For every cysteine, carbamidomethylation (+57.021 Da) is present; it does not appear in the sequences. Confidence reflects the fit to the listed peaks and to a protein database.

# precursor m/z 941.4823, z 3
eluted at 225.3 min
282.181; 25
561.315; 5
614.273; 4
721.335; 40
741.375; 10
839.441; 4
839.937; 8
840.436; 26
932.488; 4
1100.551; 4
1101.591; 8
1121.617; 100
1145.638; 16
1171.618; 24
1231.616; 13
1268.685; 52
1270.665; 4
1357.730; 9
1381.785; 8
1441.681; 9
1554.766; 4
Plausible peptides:
1. TIHAGEQFSVADNAIFPAIVTASSFTK [60%]
2. something unlisted [40%]
Peak identities:
| m/z | ion |
|---|---|
| 741.375 | y7 |
| 840.436 | y8 |
| 1121.617 | y11 |
| 561.315 | y11++ |
| 1268.685 | y12 |
| 1381.785 | y13 |
| 1441.681 | b14 |
| 721.335 | b14++ |
| 1554.766 | b15 |
| 282.181 | int(PAI) |

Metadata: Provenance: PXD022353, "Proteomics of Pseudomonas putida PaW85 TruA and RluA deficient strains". Derived from Pseudomonas putida KT2440. Sample conditions: strain: PaW85 (KT2440 isogenic); material: whole cells; genotype: rluA deletion; medium: M9 glucose + casamino acids; time: mid-log phase. Digestion protease: trypsin. The measurements were made on LTQ Orbitrap XL.